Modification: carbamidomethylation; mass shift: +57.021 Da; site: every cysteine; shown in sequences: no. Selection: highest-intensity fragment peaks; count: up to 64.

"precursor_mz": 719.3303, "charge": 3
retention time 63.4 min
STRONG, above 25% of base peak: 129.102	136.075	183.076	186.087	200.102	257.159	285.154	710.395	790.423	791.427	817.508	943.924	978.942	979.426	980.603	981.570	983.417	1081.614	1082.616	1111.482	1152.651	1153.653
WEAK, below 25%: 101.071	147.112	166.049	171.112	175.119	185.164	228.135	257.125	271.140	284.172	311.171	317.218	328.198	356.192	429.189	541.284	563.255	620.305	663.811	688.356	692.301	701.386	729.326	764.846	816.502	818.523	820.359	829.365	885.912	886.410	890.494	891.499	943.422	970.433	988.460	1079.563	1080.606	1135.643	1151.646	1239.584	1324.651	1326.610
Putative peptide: AQADLEAMSKQYQEEMQR, confident
Modified residues: none
Calculated mass: 2154.9674 Da
Precursor mass error: +0.8 ppm
Matched intensity: 33%
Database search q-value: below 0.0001
Order not fixed by the main ion series: A1-Q2, E15-Q17
Peak annotations: 101.07 imm(Q) | 136.08 imm(Y) | 175.12 y1 | 183.08 b2-17 | 200.10 b2 | 271.14 b3 | 563.26 y4 | 663.81 y10^2 | 692.30 y5 | 729.33 y11^2 | 764.85 y12^2 | 820.36 y6 | 829.37 y13^2 | 885.91 y14^2 | 886.41 y14^2 13C | 943.42 y15^2 | 943.92 y15^2 13C | 970.43 y16-17^2 | 978.94 y16^2 | 983.42 y7 | 1111.48 y8 | 1239.58 y9 | 1326.61 y10
Looks chimeric with: AGGVATYNATLVAVK [z=2] - 147.11 y1 | 186.09 b3 | 285.15 b4 | 317.22 y3 | 356.19 b5 | 620.31 b7

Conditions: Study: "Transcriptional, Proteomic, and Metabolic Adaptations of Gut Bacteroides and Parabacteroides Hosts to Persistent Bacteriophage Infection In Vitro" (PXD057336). The peptides come from proteins digested with trypsin. How were the spectra acquired? On Orbitrap Exploris 480, using HCD.